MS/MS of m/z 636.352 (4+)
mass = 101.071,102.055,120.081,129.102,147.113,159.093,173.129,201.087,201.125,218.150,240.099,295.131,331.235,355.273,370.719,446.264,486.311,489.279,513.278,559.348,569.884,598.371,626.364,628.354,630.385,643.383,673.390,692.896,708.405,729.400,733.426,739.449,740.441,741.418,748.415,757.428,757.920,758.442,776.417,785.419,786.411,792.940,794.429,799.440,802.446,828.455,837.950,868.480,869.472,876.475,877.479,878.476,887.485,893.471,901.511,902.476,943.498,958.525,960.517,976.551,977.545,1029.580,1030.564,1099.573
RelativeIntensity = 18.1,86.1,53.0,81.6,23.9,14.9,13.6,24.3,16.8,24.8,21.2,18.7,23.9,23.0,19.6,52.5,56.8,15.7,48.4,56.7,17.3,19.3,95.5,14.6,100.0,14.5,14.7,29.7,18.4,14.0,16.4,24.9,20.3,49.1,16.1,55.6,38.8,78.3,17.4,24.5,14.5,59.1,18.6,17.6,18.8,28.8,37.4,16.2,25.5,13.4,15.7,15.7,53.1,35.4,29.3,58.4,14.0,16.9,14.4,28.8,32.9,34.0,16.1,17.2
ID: KIIMPTDGSKISIEAAEQAIDLAK - 0.99
Modified residues: none; Monoisotopic mass: 2541.3724 Da; Explained intensity: 53%; Source protein: Universal stress protein (Usp) (MMP0585, Q6LZN9); Measured neutral mass: 2541.379 Da
Ion assignments:
101.071	Q immonium
102.055	E immonium
129.102	y(1)-H2O
147.113	y(1)
201.087	int(EA)
201.125	y(2)-NH3
218.150	y(2)
331.235	y(3)
355.273	b(3)
370.719	y(7)-H2O++
446.264	y(4)
486.311	b(4)
559.348	y(5)
630.385	y(6)
692.896	b(13)++
740.441	y(7)-H2O
741.418	y(7)-NH3
748.415	b(14)-H2O++
757.428	b(14)++
758.442	y(7)
792.940	b(15)++
799.440	b(7)
828.455	b(16)++
869.472	y(8)-H2O
887.485	y(8)
943.498	b(9)
958.525	y(9)

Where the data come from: Organisms in this study: Nitratidesulfovibrio vulgaris str. Hildenborough and Methanococcus maripaludis S2. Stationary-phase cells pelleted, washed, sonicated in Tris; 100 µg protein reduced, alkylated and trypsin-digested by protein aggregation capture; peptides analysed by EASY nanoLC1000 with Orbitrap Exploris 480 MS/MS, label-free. Sample details: treatment: monoculture; material: whole cells; medium: CCMA medium, anaerobic, 37 °C; time: stationary phase. The protein sample was treated with trypsin for digestion. Run on Orbitrap Exploris 480, fragmented with HCD.